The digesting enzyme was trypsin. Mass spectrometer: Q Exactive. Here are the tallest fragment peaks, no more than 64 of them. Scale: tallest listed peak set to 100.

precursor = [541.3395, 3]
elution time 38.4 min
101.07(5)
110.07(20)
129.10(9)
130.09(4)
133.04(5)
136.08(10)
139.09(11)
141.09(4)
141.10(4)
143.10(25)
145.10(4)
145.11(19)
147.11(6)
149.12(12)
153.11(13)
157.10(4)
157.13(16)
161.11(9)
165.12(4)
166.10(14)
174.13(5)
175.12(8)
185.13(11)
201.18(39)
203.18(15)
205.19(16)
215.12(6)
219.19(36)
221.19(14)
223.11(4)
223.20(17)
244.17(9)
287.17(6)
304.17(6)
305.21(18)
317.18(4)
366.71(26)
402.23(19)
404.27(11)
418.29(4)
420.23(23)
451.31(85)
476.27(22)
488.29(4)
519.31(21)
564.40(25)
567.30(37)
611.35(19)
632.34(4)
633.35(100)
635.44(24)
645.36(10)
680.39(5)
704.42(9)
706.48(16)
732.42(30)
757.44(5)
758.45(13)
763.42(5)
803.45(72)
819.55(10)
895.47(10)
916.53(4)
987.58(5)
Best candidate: (+304.21)-DVNVAIAAIK(+304.21) (prob. 99%)
Modifications: an iTRAQ 8-plex tag on the N-terminus and an iTRAQ 8-plex tag on K10 | Formula: C59[13C]14H128N18[15N]2O20 | Precursor mass error: -3.5 ppm | Explained intensity: 46% | Bonds covered: 9 of 9
Assignments: y1 = 451.31, y2 = 564.40, y3 = 635.44, y4 = 706.48, y5 = 819.55, b1 = 420.23, b2 = 519.31, b3 = 633.35, b4 = 732.42, b5 = 803.45, b6 = 916.53, b7 = 987.58, a4 = 704.42, AI-CO internal = 157.13, AI internal = 185.13, cleaved tag = 305.21